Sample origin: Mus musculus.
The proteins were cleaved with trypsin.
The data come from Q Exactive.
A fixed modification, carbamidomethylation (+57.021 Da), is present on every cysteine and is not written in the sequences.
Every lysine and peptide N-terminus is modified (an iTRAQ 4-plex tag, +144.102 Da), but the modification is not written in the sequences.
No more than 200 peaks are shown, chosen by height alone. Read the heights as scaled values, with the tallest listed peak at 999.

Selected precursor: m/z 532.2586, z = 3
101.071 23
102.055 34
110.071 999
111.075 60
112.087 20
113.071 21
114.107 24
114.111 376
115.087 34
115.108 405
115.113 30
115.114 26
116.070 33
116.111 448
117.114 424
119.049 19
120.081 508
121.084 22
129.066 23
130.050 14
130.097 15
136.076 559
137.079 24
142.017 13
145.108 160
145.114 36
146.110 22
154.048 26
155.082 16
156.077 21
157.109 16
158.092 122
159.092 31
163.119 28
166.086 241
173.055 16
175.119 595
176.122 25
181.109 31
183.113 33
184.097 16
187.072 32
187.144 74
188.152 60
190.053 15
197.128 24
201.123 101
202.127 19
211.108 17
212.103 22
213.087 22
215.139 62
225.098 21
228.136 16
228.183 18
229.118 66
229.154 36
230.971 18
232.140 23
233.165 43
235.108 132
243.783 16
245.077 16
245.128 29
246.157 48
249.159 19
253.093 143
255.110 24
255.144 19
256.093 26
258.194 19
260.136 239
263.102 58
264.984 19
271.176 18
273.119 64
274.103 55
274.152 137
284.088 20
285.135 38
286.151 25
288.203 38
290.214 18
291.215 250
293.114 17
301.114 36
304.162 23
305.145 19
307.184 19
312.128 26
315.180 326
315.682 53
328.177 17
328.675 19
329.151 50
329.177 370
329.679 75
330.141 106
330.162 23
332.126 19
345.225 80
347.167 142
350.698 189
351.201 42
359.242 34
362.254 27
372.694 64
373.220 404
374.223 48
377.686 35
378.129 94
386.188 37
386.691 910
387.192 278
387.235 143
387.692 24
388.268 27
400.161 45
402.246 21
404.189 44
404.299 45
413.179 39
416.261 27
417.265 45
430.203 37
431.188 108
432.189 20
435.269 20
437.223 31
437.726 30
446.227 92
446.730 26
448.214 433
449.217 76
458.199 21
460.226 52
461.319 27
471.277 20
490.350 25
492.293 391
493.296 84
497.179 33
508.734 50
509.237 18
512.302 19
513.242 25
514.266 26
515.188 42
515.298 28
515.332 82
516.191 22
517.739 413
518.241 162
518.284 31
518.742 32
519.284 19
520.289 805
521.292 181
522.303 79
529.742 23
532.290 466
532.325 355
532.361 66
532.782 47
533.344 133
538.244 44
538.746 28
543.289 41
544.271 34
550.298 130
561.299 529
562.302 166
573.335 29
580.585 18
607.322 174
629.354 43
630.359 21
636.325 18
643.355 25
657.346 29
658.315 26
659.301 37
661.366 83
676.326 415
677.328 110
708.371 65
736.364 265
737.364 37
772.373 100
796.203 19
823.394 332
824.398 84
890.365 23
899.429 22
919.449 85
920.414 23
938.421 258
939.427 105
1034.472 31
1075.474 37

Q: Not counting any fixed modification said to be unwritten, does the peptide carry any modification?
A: No reportable modification.

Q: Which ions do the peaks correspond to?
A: 175.119 [y1 +R]; 347.167 [y3 +GD]; 448.214 [y4 +T]; 561.299 [y5 +I]; 676.326 [y6 +D]; 823.394 [y7 +F]; 938.421 [y8 +D]; 1075.474 [y9 +H]; 538.244 [y9^2+]; 260.136 [b1 +D]; 373.220 [b2 +L]; 520.289 [b3 +F]; 657.346 [b4 +H]; 329.177 [b4^2+]; 772.373 [b5 +D]; 386.691 [b5^2+]; 919.449 [b6 +F]; 460.226 [b6^2+]; 1034.472 [b7 +D]; 517.739 [b7^2+]; 157.109 [y1-H2O]; 158.092 [y1-NH3]; 273.119 [y2-NH3]; 330.141 [y3-NH3]; 430.203 [y4-H2O]; 431.188 [y4-NH3]; 543.289 [y5-H2O]; 544.271 [y5-NH3]; 658.315 [y6-H2O]; 659.301 [y6-NH3]; 920.414 [y8-H2O]; 377.686 [b5-H2O^2+]; 508.734 [b7-H2O^2+]; 232.140 [a1]; 345.225 [a2]; 492.293 [a3]; 629.354 [a4]; 173.055 [GD internal]; 187.144 [IT-CO internal]; 197.128 [IT-H2O internal]; 201.123 [DI-CO internal]; 215.139 [IT internal]; 225.098 [HD-CO internal]; 229.118 [DI internal]; 235.108 [DF-CO internal]; 253.093 [HD internal]; 256.093 [TGD-H2O internal]; 263.102 [DF internal]; 274.103 [TGD internal]; 285.135 [FH internal]; 378.129 [DFD internal]; 400.161 [FHD internal]; 513.242 [LFHD internal]; 515.188 [HDFD internal]; 110.071 [imm. H]; 112.087 [imm. R-NH3]; 120.081 [imm. F]; 145.108 [tag ion]; 114.107 [reporter]; 114.111 [reporter]; 115.108 [reporter]; 115.113 [reporter]; 115.114 [reporter]; 116.111 [reporter]; 117.114 [reporter]; 111.075 [imm. H iso1]; 121.084 [imm. F iso1]; 146.110 [tag ion iso1]; 176.122 [y1 iso1]; 202.127 [DI-CO internal iso1]; 329.679 [b4^2+ iso1]; 374.223 [b2 iso1]; 387.192 [b5^2+ iso1]; 387.692 [b5^2+ iso2]; 432.189 [y4-NH3 iso1]; 449.217 [y4 iso1]; 493.296 [a3 iso1]; 509.237 [b7-H2O^2+ iso1]; 516.191 [HDFD internal iso1]; 518.241 [b7^2+ iso1]; 518.742 [b7^2+ iso2]; 521.292 [b3 iso1]; 538.746 [y9^2+ iso1]; 562.302 [y5 iso1]; 630.359 [a4 iso1]; 677.328 [y6 iso1]; 824.398 [y7 iso1]; 939.427 [y8 iso1]

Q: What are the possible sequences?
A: DLFHDFDITGDR
P(correct): 0.99
Lower-ranked matches: none close

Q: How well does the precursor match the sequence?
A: Calculated m/z 532.2588 implies an error of -0.3 ppm.

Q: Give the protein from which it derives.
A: EF-hand calcium-binding domain-containing protein 9 (Efcab9, Q9DAM2), residues 143 to 154.

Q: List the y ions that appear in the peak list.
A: y1, y3, y4, y5, y6, y7, y8 and y9.

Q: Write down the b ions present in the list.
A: b1, b2, b3, b4, b5, b6 and b7.